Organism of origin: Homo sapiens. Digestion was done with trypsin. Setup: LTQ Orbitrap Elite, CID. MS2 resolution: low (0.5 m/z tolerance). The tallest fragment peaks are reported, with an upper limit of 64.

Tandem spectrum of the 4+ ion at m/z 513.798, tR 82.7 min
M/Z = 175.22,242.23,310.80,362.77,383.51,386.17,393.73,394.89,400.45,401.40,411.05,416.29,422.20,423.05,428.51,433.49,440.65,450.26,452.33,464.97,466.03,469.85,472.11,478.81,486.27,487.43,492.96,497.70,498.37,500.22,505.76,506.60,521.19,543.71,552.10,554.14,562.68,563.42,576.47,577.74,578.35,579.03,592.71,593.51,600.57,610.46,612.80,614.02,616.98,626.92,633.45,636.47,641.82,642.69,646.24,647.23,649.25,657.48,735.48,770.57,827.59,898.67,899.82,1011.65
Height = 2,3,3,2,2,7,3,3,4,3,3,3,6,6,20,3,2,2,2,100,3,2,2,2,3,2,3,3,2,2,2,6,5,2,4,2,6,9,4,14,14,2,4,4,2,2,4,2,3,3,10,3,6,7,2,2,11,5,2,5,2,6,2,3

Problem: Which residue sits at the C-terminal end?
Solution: It is arginine (R).

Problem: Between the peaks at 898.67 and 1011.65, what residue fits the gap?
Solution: The two peaks differ by 112.98; this matches leucine or isoleucine (L/I), residue mass 113.08.

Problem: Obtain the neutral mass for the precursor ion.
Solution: From (m/z − 1.00728) × 4 we get 2051.163 Da.

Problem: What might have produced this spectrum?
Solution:
1) LSAQAEGLQLLPGLIHVHR	0.99

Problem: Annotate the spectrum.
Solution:
| m/z | ion |
|---|---|
| 464.97 | y8++ |
| 428.51 | y11+++ |
| 577.74 | y10++ |
| 506.60 | b10++ |
| 898.67 | b9 |
| 770.57 | b8 |
| 657.48 | b7 |
| 400.45 | b4 |
| 1011.65 | b10 |
| 600.57 | b6 |
| 899.82 | b9 M+1 |

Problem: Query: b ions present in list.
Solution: b4, b6, b7, b8, b9 and b10.

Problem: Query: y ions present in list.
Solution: y8, y10 and y11.